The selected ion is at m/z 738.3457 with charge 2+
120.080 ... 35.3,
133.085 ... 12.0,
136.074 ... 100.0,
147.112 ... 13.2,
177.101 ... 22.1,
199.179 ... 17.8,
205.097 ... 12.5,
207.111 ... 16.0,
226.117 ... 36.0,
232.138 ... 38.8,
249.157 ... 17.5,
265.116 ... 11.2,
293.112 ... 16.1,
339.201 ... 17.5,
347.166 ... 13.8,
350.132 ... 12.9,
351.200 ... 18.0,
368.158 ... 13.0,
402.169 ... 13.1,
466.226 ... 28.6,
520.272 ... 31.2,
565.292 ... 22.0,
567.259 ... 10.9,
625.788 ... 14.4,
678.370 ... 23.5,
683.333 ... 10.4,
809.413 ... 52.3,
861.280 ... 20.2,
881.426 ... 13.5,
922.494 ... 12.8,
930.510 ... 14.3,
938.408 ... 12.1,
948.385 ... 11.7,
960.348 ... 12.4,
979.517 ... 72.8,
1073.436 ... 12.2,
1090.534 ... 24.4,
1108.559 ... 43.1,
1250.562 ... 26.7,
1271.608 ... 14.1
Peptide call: AYSSWPTYPQLY
Estimated confidence: 0.65
Other contenders: n/a
Neutral mass: 1474.677 Da
Interpreted peaks:
| m/z | ion |
|---|---|
| 520.272 | y4 |
| 683.333 | y5 |
| 881.426 | y7 |
| 938.408 | b8-H2O |
| 207.111 | a2 |
| 136.074 | imm Y |

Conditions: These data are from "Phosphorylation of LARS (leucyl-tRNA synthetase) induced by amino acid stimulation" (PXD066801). The material is from Homo sapiens. The study asks which post-translational modifications leucyl-tRNA synthetase (LARS) acquires when cells are stimulated with amino acids, linked to its lysosomal, mTORC1-activating role. FLAG-tagged LARS expressed in HEK293T cells was affinity-purified after 24 h amino acid starvation or after 1 h amino acid restimulation, and the LARS gel band was analysed for phosphorylation. Recorded for this sample: strain: HEK293T; material: cells; genotype: overexpression of FLAG-tagged LARS; extract: anti-FLAG affinity purification, in-gel digest of LARS band. Peptides were generated by digestion with trypsin. Mass spectrometer: Orbitrap Eclipse.